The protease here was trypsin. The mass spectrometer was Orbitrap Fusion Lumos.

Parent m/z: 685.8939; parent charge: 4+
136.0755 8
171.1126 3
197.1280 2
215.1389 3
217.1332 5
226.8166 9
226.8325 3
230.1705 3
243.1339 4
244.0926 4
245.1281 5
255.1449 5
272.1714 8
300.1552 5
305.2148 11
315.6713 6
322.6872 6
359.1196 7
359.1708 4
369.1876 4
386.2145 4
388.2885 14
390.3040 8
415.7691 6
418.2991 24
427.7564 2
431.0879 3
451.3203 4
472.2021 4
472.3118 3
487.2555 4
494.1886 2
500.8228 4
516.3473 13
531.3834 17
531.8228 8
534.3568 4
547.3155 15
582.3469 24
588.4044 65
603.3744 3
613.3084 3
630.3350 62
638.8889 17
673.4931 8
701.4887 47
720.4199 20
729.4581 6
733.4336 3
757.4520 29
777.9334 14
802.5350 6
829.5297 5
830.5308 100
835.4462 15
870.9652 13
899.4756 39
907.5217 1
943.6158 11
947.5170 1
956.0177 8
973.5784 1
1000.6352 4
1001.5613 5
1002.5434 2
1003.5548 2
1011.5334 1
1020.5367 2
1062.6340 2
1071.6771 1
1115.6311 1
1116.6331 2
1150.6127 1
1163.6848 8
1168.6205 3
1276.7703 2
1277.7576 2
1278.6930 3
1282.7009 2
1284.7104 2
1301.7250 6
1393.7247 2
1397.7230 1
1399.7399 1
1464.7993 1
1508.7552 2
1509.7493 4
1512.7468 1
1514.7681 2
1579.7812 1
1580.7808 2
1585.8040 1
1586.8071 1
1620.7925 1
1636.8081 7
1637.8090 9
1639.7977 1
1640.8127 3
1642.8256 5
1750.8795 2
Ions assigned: y2 +PR 272.1714; y3 +N 386.2145; y5 +PF 630.3350; y5++ 315.6713; y6 +K[+304.2071] 1062.6340; y6++ 531.8228; y7 +T 1163.6848; y7++ 582.3469; y8 +I 1276.7703; y8++ 638.8889; y9++ +Y 720.4199; y10++ +D 777.9334; y11++ +D 835.4462; y12++ +A 870.9652; y13++ +G 899.4756; y14++ +I 956.0177; y15++ +E 1020.5367; b1 +[+304.2071]-I 418.2991; b2 +L 531.3834; b3 +G 588.4044; b4 +L 701.4887; b5 +E 830.5308; b6 +I 943.6158; b7 +G 1000.6352; b8 +A 1071.6771; b10 +DD 1301.7250; b11 +Y 1464.7993; y2-NH3 255.1449; y3-NH3 369.1876; y5-NH3 613.3084; y15-H2O++ 1011.5334; a1 390.3040; a4 673.4931; a5 802.5350; int. LG 171.1126; int. IT-H2O 197.1280; int. IT 215.1389; int. PF-CO 217.1332; int. LE 243.1339; int. GAD 244.0926; int. PF 245.1281; int. GLE 300.1552; int. GADD 359.1196; int. PFN 359.1708; int. TK[+304.2071]-H2O 516.3473; int. TK[+304.2071] 534.3568; imm. Y 136.0755; tag ion 305.2148
Ranking:
1) [+304.2071]-ILGLEIGADDYITK[+304.2071]PFNPR 99%
Molecular formula: C114[13C]14H204N26[15N]4O35 | Calculated monoisotopic mass: 2739.5456 Da | Intensity explained: 76% | Backbone bonds with an ion: 16 of 18 | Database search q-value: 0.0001